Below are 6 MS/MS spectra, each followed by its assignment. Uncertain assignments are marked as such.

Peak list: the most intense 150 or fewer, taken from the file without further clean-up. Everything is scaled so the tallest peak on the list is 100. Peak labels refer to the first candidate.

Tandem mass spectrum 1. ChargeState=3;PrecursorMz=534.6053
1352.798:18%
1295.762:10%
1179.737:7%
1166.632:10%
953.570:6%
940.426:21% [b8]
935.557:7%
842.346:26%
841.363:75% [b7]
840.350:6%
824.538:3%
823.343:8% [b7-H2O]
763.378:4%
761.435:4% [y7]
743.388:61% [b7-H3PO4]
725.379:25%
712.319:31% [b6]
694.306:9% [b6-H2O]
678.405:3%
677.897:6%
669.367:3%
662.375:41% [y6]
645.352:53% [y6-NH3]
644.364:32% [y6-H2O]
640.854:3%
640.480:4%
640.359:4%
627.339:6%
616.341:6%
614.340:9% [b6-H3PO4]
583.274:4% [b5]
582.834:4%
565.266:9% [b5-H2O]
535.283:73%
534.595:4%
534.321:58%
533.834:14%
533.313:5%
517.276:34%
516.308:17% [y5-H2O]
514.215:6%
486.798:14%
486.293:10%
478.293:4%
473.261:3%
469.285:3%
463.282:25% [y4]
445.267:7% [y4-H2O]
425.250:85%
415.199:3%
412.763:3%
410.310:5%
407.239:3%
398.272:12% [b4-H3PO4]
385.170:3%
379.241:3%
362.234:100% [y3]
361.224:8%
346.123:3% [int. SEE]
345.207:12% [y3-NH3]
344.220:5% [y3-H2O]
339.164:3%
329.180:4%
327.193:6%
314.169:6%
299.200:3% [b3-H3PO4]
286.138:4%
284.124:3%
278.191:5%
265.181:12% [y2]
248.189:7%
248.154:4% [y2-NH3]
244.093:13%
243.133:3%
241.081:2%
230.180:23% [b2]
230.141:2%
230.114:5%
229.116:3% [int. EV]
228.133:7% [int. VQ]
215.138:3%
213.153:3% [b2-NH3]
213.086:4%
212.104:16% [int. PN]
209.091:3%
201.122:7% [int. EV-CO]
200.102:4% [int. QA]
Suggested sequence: K(+4.03)PS(+79.97)VSEEVQATPNK(+4.03)
Estimated confidence: high, 95%
Modifications: a SILAC label on K1, phosphorylation on S3 and a SILAC label on K14
Bond coverage: 8 of 13
Taxon: Homo sapiens

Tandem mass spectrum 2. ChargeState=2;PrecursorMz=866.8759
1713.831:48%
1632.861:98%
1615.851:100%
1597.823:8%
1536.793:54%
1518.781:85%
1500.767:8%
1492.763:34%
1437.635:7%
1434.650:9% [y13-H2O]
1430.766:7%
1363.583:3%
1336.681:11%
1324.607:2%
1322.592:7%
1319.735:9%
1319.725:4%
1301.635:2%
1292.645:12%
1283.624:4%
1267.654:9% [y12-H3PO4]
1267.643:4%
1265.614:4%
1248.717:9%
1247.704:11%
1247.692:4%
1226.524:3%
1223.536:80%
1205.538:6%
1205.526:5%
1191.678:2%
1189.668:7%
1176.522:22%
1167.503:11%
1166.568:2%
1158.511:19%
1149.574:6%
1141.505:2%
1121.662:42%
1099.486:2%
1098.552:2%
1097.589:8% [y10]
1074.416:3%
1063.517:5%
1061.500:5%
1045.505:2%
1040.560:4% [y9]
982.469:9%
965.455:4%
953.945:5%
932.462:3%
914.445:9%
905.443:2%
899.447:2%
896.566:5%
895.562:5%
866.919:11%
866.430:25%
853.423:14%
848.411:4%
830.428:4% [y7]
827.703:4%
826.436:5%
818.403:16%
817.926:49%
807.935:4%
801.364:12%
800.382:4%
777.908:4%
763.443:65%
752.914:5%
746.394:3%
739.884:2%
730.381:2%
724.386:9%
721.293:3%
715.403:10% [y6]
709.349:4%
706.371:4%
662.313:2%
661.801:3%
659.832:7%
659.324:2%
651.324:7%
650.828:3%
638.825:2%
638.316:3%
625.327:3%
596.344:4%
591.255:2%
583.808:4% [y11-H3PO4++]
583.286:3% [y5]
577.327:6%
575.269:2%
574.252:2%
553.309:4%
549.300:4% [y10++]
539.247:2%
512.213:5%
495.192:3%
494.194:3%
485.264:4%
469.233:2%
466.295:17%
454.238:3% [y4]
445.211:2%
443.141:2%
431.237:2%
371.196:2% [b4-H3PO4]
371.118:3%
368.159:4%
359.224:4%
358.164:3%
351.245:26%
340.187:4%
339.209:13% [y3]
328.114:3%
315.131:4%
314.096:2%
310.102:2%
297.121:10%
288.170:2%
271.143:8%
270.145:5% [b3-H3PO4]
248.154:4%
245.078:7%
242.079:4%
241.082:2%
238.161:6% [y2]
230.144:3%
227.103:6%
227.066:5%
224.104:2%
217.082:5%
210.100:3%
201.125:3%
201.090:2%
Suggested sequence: S(+79.97)ISTS(+79.97)GPLDK(+4.03)EDTGR(+6.02)
Estimated confidence: moderate, 80%
Next best: SIS(+79.97)TS(+79.97)GPLDK(+4.03)EDTGR(+6.02) [very low, 5%]
These differ only in where the modification sits.
Taxon: Homo sapiens

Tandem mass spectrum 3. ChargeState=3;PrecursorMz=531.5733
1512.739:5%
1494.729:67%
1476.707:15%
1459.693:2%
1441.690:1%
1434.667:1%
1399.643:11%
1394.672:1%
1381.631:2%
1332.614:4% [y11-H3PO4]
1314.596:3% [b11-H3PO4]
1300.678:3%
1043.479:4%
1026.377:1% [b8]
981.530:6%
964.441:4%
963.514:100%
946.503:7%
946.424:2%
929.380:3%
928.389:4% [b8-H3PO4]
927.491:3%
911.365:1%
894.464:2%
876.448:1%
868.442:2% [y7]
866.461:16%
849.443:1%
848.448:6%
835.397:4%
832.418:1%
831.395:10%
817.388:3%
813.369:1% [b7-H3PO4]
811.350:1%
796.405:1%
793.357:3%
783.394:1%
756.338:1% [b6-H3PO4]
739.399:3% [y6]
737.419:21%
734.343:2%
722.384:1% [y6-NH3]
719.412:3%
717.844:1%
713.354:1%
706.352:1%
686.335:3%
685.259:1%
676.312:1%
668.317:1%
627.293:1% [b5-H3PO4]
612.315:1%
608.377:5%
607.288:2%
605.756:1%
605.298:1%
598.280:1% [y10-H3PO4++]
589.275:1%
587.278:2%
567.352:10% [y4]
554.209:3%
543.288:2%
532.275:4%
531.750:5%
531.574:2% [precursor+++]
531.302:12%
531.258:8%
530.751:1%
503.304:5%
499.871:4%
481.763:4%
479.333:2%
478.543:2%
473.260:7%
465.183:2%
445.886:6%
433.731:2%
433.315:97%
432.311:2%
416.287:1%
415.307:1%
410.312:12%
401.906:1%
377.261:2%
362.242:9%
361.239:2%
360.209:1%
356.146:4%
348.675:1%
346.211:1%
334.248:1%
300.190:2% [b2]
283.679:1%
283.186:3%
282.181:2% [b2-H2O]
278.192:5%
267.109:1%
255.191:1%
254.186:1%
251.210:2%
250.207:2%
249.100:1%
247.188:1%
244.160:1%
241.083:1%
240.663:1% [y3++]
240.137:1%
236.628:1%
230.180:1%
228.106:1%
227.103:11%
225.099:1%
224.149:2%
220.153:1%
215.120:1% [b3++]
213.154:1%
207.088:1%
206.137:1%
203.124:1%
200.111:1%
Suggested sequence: R(+6.02)HES(+79.97)EEGDSHR(+6.02)R(+6.02)
Estimated confidence: high, 90%
Modifications: a heavy SILAC label on R1, phosphorylation on S4, a heavy SILAC label on R11 and a heavy SILAC label on R12
Bond coverage: 6 of 11
Taxon: Homo sapiens

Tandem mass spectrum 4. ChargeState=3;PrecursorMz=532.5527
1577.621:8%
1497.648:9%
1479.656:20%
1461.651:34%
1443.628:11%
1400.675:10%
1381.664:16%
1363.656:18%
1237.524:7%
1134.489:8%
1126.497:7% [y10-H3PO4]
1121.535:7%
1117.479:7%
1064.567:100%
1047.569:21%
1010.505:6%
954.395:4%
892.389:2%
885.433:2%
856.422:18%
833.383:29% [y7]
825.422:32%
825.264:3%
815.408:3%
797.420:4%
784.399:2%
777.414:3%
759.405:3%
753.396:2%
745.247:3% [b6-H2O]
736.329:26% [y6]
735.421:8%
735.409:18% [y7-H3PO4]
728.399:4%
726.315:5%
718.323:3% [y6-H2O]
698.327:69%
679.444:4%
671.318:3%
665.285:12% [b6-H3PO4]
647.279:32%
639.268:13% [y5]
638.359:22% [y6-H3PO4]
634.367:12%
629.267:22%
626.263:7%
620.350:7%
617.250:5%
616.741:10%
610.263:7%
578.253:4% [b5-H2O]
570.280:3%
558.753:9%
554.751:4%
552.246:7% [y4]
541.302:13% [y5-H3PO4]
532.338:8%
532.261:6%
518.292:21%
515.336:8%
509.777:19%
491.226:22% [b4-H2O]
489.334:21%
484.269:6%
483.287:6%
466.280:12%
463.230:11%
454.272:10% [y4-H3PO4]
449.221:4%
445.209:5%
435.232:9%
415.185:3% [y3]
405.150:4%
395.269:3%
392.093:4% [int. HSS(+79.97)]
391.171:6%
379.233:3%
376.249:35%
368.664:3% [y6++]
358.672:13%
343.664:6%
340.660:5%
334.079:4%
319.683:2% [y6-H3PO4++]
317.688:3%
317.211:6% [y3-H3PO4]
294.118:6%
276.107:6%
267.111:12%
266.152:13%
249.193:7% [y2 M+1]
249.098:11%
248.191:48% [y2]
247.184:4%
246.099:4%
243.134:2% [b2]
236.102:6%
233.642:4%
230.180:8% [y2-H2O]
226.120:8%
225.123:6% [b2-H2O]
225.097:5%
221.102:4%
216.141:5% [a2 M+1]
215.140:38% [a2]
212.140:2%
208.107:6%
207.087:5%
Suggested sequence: EIEHSS(+79.97)PPSHS(+79.97)PK(+4.03)
Estimated confidence: moderate, 80%
Next best: EIEHS(+79.97)SPPSHS(+79.97)PK(+4.03) [very low, 20%]
These differ only in where the modification sits.
Taxon: Homo sapiens

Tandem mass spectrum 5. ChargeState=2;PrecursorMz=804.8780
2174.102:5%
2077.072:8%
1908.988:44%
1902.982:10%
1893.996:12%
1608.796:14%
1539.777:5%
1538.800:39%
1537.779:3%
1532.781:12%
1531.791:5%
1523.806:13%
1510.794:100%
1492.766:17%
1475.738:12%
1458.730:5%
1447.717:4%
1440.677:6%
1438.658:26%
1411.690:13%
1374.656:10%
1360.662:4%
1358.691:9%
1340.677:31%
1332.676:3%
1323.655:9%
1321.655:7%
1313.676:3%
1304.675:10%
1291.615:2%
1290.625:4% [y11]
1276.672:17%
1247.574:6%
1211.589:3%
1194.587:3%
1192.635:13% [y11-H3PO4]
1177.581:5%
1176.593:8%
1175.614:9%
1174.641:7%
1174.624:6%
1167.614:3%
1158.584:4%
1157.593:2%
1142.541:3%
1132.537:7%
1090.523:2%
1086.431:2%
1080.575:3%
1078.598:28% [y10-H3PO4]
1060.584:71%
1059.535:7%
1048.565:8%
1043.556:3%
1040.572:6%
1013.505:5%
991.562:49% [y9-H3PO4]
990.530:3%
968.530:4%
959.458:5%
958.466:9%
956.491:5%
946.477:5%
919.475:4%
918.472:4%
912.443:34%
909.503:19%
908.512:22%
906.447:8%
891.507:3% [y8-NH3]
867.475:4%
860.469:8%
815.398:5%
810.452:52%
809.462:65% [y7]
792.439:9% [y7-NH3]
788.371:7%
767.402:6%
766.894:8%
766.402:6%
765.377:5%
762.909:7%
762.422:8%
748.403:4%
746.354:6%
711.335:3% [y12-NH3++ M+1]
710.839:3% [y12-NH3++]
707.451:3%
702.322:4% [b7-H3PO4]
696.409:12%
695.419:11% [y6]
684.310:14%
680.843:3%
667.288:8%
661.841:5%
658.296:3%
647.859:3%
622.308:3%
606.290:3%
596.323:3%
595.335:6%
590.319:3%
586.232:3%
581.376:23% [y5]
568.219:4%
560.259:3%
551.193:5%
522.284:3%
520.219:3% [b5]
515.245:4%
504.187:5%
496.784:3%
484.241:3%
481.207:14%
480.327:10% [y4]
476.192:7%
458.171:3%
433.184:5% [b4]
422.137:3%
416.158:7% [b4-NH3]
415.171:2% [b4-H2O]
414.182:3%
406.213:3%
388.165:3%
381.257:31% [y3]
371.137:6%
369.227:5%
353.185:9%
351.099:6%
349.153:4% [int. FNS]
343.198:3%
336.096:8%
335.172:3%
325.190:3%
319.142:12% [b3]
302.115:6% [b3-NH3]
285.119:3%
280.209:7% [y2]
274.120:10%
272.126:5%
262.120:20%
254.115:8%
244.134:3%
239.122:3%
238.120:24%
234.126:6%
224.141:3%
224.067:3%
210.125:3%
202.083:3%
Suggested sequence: GNFNST(+79.97)VNNTVTVR(+6.02)
Estimated confidence: high, 90%
Next best: GNFNS(+79.97)TVNNTVTVR(+6.02) [very low, 5%]
These differ only in where the modification sits.
Modifications: phosphorylation on T6 and a heavy SILAC label on R14
Bond coverage: 9 of 13
Taxon: Homo sapiens

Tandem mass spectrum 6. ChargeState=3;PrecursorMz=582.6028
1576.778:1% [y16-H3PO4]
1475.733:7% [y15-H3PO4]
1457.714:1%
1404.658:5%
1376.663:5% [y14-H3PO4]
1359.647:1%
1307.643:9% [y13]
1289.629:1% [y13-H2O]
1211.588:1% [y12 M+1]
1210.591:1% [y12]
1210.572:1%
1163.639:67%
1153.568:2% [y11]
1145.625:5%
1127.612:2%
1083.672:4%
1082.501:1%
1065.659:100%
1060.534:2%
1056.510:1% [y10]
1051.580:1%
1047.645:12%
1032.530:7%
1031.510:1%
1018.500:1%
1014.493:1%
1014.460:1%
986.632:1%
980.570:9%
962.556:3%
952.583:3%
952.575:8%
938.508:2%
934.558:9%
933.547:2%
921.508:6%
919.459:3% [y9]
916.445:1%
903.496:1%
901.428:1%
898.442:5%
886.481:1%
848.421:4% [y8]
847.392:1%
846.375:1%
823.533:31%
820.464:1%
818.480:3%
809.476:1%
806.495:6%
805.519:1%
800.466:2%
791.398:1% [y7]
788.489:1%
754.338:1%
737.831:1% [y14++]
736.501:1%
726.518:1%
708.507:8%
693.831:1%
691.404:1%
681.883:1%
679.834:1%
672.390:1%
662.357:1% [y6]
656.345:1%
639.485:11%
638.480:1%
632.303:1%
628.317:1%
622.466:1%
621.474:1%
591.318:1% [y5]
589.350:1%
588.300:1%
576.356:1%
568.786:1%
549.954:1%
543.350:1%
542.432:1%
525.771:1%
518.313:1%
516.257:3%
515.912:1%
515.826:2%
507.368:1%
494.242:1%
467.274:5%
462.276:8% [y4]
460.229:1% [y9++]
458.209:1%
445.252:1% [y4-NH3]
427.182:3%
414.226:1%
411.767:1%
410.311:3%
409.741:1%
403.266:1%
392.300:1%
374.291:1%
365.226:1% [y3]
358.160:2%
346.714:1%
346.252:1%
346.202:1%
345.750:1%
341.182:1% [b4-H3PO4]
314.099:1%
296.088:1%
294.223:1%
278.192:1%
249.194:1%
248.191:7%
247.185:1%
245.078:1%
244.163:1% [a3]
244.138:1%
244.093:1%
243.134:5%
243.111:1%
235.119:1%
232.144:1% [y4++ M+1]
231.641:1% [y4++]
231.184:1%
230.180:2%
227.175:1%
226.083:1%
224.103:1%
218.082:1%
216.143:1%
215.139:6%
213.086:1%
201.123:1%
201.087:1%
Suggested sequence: ATVS(+79.97)PGPHAGEAEPPSR(+6.02)
Estimated confidence: high, 85%
Modifications: phosphorylation on S4 and a heavy SILAC label on R17
Bond coverage: 12 of 16
Taxon: Homo sapiens

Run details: The sample under study is from Homo sapiens. Cleaved with trypsin. Source instrument: Q Exactive HF-X. Note that fragments of known charge are reported as if singly charged.